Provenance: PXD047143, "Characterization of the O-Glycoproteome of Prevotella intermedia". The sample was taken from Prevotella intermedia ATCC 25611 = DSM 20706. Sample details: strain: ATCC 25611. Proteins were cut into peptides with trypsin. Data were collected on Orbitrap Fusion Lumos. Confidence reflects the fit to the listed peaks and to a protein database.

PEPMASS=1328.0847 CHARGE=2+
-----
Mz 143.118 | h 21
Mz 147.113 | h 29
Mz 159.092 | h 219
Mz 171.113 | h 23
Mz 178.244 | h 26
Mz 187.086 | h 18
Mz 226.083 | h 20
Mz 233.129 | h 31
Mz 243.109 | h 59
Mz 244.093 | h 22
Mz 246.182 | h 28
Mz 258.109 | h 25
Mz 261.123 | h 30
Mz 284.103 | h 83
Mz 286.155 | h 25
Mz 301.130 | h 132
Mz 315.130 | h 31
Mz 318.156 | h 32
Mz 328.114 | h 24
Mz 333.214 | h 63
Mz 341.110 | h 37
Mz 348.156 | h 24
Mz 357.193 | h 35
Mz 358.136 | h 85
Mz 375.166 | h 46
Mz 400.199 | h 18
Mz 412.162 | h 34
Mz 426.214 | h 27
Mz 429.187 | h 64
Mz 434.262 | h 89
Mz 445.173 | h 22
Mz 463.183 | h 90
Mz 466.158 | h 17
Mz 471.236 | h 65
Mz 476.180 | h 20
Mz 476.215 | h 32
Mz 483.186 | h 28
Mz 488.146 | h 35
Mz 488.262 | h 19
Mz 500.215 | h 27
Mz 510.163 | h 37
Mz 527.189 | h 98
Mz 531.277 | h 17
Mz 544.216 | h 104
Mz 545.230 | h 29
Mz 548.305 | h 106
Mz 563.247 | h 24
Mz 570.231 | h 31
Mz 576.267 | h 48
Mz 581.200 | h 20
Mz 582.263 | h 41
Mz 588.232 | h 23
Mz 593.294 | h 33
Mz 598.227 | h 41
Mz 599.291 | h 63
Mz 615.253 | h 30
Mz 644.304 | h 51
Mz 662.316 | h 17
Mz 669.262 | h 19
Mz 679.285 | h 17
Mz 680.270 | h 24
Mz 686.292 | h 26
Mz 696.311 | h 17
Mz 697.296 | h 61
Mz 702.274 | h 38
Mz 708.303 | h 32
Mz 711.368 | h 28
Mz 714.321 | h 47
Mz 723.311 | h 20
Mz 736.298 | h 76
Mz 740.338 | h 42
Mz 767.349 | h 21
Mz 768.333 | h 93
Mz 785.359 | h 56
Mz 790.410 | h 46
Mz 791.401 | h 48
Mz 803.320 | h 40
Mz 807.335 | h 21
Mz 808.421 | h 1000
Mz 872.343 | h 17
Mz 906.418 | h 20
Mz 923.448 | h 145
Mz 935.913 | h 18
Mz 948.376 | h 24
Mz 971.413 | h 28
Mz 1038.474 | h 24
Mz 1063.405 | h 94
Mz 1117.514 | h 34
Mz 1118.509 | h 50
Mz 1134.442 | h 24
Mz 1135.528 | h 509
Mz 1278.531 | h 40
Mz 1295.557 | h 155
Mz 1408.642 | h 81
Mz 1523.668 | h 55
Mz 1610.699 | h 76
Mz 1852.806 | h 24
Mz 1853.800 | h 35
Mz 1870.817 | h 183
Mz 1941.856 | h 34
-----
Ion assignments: y(1) +K (147.113), y(2) +V (246.182), y(3) +S (333.214), y(4) +T (434.262), y(5) +N (548.305), y(6) +Y (711.368), y(7) +P (808.421), y(8) +D (923.448), y(9) +D (1038.474), y(10) +P (1135.528), y(11) +C(cam) (1295.557), y(12) +L (1408.642), y(13) +D (1523.668), y(14) +S (1610.699), y(16) +PY (1870.817), y(16)++ (935.913), y(17) +A (1941.856), b(2) +AV (171.113), b(3) +W (357.193), b(4) +N (471.236), b(5) +Q (599.291), b(6) +D (714.321), b(7) +A (785.359), y(5)-NH3 (531.277), y(7)-H2O (790.410), y(7)-NH3 (791.401), y(8)-NH3 (906.418), y(10)-H2O (1117.514), y(10)-NH3 (1118.509), y(11)-NH3 (1278.531), y(16)-H2O (1852.806), y(16)-NH3 (1853.800), b(5)-NH3 (582.263), b(6)-H2O (696.311), b(6)-NH3 (697.296), b(7)-H2O (767.349), b(7)-NH3 (768.333), a(2) (143.118), internal PY-CO (233.129), internal NQ (243.109), internal QD (244.093), internal PY (261.123), internal VW (286.155), internal WN (301.130), internal QDA (315.130), internal PDD (328.114), internal PYS (348.156), internal NQD (358.136), internal PYN (375.166), internal VWN (400.199), internal WNQ (429.187), internal PYSD (463.183), internal SDLC(cam) (476.180), internal PYNT (476.215), internal C(cam)PDD (488.146), internal WNQD (544.216), internal PYNTS (563.247), internal PYSDL (576.267), internal PDDPY (588.232), internal PYNTSV (662.316), internal PDDPYN (702.274), internal PYSDLC(cam) (736.298), immonium W (159.092)
Candidates, best first:
  AVWNQDAPYSDLC(cam)PDDPYNTSVK [99%]
Elemental formula: C116H167N29O41S | Precursor error: -1.8 ppm | Intensity explained: 80% | Bonds covered: 20 of 22